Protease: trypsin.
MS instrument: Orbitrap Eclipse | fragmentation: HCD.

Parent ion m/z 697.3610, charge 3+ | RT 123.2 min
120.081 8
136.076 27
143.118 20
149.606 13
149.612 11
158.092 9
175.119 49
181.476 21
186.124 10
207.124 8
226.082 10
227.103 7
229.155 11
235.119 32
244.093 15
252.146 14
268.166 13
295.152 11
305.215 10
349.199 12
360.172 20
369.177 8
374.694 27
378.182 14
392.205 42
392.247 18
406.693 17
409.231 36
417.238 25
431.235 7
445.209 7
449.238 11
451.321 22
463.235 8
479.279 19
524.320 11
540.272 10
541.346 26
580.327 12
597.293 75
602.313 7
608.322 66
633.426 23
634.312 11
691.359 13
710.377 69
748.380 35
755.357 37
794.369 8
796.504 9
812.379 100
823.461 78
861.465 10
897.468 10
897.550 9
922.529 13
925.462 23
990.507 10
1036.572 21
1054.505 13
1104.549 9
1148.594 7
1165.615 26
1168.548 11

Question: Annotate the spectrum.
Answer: 175.12 y1 +R, 409.23 y3 +PH, 540.27 y4 +M, 597.29 y5 +G, 710.38 y6 +L, 823.46 y7 +I, 922.53 y8 +V, 1036.57 y9 +N, 1165.62 y10 +E, 392.25 b1 +[TMTpro]-S, 479.28 b2 +S, 608.32 b3 +E, 755.36 b4 +M[Oxidation], 812.38 b5 +G, 925.46 b6 +I, 1054.51 b7 +E, 1168.55 b8 +N, 158.09 y1-NH3, 295.15 y2-NH3, 392.21 y3-NH3, 1148.59 y10-NH3, 748.38 b5-CH4SO, 794.37 b5-H2O, 861.47 b6-CH4SO, 990.51 b7-CH4SO, 1104.55 b8-CH4SO, 580.33 a3, 897.47 a6, 691.36 p-H2O 3+, 207.12 internal PH-CO, 226.08 internal EN-H2O, 235.12 internal PH, 244.09 internal EN, 305.22 intact tag

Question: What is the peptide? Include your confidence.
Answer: [TMTpro]-SSEM[Oxidation]GIENVILGMPHR
Chance of being right: 99%
Other possibilities: -

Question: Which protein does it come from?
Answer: 2-oxoglutarate dehydrogenase-like, mitochondrial (OGDHL, Q9ULD0, Homo sapiens), residues 284 to 299 (not unique: other genes encoding it, 1).

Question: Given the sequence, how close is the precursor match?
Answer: The error is -0.4 ppm, given a calculated m/z of 697.3613.